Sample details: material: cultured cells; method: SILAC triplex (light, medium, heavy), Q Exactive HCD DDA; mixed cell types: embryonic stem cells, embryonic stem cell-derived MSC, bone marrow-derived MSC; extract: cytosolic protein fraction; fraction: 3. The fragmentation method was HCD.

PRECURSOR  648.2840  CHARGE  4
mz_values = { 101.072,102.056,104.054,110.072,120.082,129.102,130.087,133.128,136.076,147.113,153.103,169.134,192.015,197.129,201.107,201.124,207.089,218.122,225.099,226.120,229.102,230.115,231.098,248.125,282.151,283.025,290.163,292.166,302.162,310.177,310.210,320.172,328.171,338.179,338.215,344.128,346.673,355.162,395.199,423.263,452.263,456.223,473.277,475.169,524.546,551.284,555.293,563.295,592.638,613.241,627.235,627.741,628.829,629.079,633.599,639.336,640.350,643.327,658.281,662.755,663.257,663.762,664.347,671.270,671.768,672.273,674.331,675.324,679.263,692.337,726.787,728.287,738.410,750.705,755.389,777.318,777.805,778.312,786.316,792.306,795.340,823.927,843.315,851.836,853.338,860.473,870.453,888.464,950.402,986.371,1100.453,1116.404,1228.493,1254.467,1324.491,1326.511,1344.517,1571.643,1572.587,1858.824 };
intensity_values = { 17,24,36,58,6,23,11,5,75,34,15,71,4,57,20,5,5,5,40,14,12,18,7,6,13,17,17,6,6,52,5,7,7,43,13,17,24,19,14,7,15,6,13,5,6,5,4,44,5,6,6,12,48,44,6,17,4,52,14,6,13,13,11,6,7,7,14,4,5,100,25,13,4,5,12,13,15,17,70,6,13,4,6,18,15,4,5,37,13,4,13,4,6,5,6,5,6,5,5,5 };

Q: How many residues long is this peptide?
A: Number of residues: 23.

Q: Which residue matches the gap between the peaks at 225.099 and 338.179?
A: They sit 113.080 apart, and that matches leucine or isoleucine (L/I) (residue mass 113.084).

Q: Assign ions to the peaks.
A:
* 248.13 = y2 +QT
* 456.22 = y4 +HA
* 658.28 = y6 +SD
* 795.34 = y7 +H
* 1100.45 = y10 +SSM
* 1228.49 = y11 +Q
* 672.27 = y12^2 +D
* 786.32 = y14^2 +PM
* 524.55 = y14^3
* 851.84 = y15^2 +M
* 633.60 = y17^3 +PV
* 225.10 = b2 +HS
* 338.18 = b3 +L
* 218.12 = b4^2 +P
* 563.30 = b5 +Q
* 282.15 = b5^2
* 692.34 = b6 +E
* 346.67 = b6^2
* 395.20 = b7^2 +P
* 888.46 = b8 +V
* 102.06 = y1-18
* 230.12 = y2-18
* 231.10 = y2-17
* 778.31 = y7-17
* 1326.51 = y12-17
* 663.26 = y12-18^2
* 663.76 = y12-17^2
* 777.81 = y14-17^2
* 843.32 = y15-17^2
* 207.09 = b2-18
* 320.17 = b3-18
* 674.33 = b6-18
* 870.45 = b8-18
* 664.35 = a6
* 169.13 = int. PV-28
* 197.13 = int. PV
* 201.11 = int. MP-28
* 201.12 = int. SL
* 226.12 = int. PQ
* 229.10 = int. MP
* 328.17 = int. PVM
* 344.13 = int. PMD
* 355.16 = int. PQE
* 475.17 = int. MPMD
* 551.28 = int. PQEPV
* 101.07 = Imm-Q
* 104.05 = Imm-M
* 110.07 = Imm-H

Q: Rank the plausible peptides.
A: {"HSLPQEPVMPMDQSSMHSDHAQT": "99%"}

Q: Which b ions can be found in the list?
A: b2, b3, b4, b5, b6, b7 and b8.

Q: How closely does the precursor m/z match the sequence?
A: A theoretical m/z of 648.2834 puts the error at +0.9 ppm.